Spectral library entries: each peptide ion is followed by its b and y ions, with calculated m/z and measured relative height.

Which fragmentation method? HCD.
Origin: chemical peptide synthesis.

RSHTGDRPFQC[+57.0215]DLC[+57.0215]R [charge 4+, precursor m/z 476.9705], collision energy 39
175.119 62 y1
191.103 30 b3 2+
241.627 5 b4 2+
244.140 28 b2
327.651 4 b6 2+
335.150 49 y2
352.177 4 b9 3+
381.199 57 b3
394.864 3 b10 3+
405.702 12 b7 2+
448.234 100 y3
454.228 5 b8 2+
475.212 5 y11 3+
527.763 28 b9 2+
548.239 6 y8 2+
563.261 48 y4
591.792 20 b10 2+
626.290 20 y9 2+
654.295 13 b6
671.807 3 b11 2+
683.803 4 y10 2+
712.314 33 y11 2+
723.291 43 y5
729.321 13 b12 2+
762.838 20 y12 2+
851.350 9 y6
998.418 5 y7
1095.471 18 y8

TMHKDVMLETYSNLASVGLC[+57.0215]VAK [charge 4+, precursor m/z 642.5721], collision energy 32
147.113 24 y1
159.113 16 y3 2+
205.097 7 b5 3+
317.218 9 y3
373.715 6 y7 2+
477.249 16 y4
590.333 16 y5
593.783 19 b10 2+
647.354 96 y6
675.315 12 b11 2+
691.361 6 y13 2+
712.345 10 b6
718.831 12 b12 2+
746.423 30 y7
775.853 50 b13 2+
806.406 6 y15 2+
832.395 24 b14 2+
833.455 100 y8
843.385 7 b7
904.492 28 y9
956.469 6 b8
1085.512 10 b9
1186.559 7 b10

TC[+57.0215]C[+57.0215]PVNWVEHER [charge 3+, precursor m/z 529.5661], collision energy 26
175.119 4 y1
221.114 2 y3 2+
262.086 30 b2
285.635 1 y4 2+
304.162 2 y2
335.169 2 y5 2+
422.116 9 b3
428.209 3 y6 2+
441.220 10 y3
485.230 7 y7 2+
519.169 1 b4
534.765 5 y8 2+
570.263 27 y4
583.291 70 y9 2+
618.237 3 b5
663.306 100 y10 2+
669.331 16 y5
732.280 7 b6
743.322 8 y11 2+
855.411 10 y6
918.360 3 b7
969.454 14 y7
1068.522 2 y8
1165.575 2 y9

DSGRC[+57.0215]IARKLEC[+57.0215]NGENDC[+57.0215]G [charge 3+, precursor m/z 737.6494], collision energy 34
203.066 4 b2
236.070 100 y2
345.155 2 b6 2+
351.097 13 y3
380.674 2 b7 2+
416.189 7 b4
458.725 10 b8 2+
465.140 6 y4
522.772 15 b9 2+
576.219 2 b5
579.314 11 b10 2+
643.835 46 b11 2+
689.304 5 b6
723.851 20 b12 2+
760.341 6 b7
780.872 41 b13 2+
809.383 37 b14 2+
873.904 80 b15 2+
916.442 6 b8
930.926 65 b16 2+
988.439 94 b17 2+

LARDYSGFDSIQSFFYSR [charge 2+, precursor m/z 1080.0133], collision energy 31
175.119 20 y1
262.151 3 y2
341.230 11 b3
425.214 3 y3
456.257 27 b4
572.283 3 y4
619.320 3 b5
719.351 4 y5
806.383 5 y6
910.442 4 b8
934.442 10 y7
987.953 5 y16 2+
1023.471 3 y17 2+
1025.469 95 b9
1112.501 4 b10
1134.558 100 y9
1225.585 5 b11
1249.585 9 y10
1453.675 10 y12
1540.707 10 y13
1703.770 9 y14

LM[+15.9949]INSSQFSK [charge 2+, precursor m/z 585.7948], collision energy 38
147.113 100 y1
234.145 29 y2
261.127 53 b2
381.213 28 y3
509.272 7 y4
596.304 14 y5
683.336 22 y6
797.379 40 y7
910.463 42 y8

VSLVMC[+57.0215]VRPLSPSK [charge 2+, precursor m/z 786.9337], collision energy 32
147.113 14 y1
187.108 19 b2
234.145 11 y2
300.192 41 b3
331.198 44 y3
399.260 15 b4
418.230 16 y4
473.254 1 b8 2+
522.287 4 y9 2+
530.301 2 b5
531.314 2 y5
587.807 16 y10 2+
628.366 16 y6
637.341 18 y11 2+
690.331 2 b6
693.883 17 y12 2+
737.399 21 y13 2+
784.468 20 y7
883.536 17 y8
945.501 13 b8
1043.567 48 y9
1155.638 6 b10
1174.607 100 y10
1242.670 23 b11
1273.676 36 y11
1386.760 7 y12
1426.755 4 b13
1473.792 4 y13

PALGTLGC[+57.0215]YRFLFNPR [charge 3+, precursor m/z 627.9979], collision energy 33
169.097 55 b2
175.119 5 y1
272.172 7 y2
282.181 9 b3
339.203 3 b4
386.215 2 y3
440.250 1 b5
533.283 3 y4
545.279 1 b10 2+
556.804 1 y8 2+
636.819 2 y9 2+
646.367 3 y5
665.330 17 y10 2+
721.872 15 y11 2+
770.387 1 b8
772.396 15 y12 2+
793.436 4 y6
800.906 89 y13 2+
857.448 100 y14 2+
892.967 69 y15 2+
1329.652 2 y10
1442.736 1 y11

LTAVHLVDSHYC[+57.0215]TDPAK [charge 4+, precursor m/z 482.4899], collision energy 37
147.113 42 y1
215.139 7 b2
218.150 26 y2
286.176 1 b3
315.203 100 y3
385.245 1 b4
427.689 1 y7 2+
430.230 5 y4
496.219 3 y8 2+
514.905 3 y13 3+
522.303 11 b5
531.277 5 y5
537.291 1 b10 2+
539.735 6 y9 2+
597.248 3 y10 2+
646.782 4 y11 2+
691.308 13 y6
698.838 1 b12 2+
703.324 4 y12 2+
771.854 3 y13 2+
821.388 1 y14 2+
854.371 15 y7
936.515 1 b9
991.430 2 y8
1078.462 2 y9
1193.489 3 y10
1292.558 2 y11
1405.642 1 y12

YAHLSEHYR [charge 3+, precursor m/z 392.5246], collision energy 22
175.119 3 y1
235.108 13 b2
238.124 11 y3 2+
286.645 1 b5 2+
302.646 3 y4 2+
346.162 8 y5 2+
351.166 1 b6 2+
372.167 9 b3
402.704 27 y6 2+
419.696 4 b7 2+
471.233 100 y7 2+
475.241 9 y3
485.251 1 b4
506.752 55 y8 2+
572.283 1 b5
604.284 4 y4
691.316 18 y5
701.325 2 b6
804.400 14 y6

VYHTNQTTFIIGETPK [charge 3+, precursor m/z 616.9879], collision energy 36
147.113 58 y1
244.166 100 y2
345.213 26 y3
400.198 32 b3
501.246 8 b4
531.277 93 y5
644.361 89 y6
743.347 11 b6
757.445 46 y7
904.514 40 y8
1092.511 10 b9

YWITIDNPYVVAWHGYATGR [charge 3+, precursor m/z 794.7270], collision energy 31
175.119 19 y1
350.150 96 b2
404.225 13 y4
463.234 13 b3
564.282 11 b4
624.310 37 y6
738.873 100 y13 2+
761.369 39 y7
795.894 17 y14 2+
853.408 35 y15 2+
909.950 21 y16 2+
947.448 32 y8
960.474 41 y17 2+
1017.016 23 y18 2+
1018.485 45 y9
1117.554 53 y10
1216.622 21 y11
1476.738 16 y13